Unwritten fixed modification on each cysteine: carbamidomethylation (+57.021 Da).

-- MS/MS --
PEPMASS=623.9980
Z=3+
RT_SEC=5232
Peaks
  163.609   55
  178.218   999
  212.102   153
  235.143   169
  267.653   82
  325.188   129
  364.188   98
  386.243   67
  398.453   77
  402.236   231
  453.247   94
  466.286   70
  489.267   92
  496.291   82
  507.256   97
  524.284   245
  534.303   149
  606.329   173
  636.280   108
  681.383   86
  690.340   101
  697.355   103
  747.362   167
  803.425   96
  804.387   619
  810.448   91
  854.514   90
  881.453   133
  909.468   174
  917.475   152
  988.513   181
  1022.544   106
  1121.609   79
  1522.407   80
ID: GM(+15.99)GGAFVLVLYDEIK(+114.04)K [long shot, 35%] / GM(+15.99)GGAFVLVLYDELK(+114.04)K [long shot, 35%] / GM(+15.99)GGAFVLVLYDEIKK(+114.04) [long shot, 20%]
Peak annotations for the leading candidate:
636.280,b7
909.468,y6
1022.544,y7
1121.609,y8

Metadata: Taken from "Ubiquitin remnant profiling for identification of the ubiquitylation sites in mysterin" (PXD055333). The sample under study is from Homo sapiens. Proteins were digested with trypsin. Data were collected with HCD fragmentation on Orbitrap Fusion Lumos.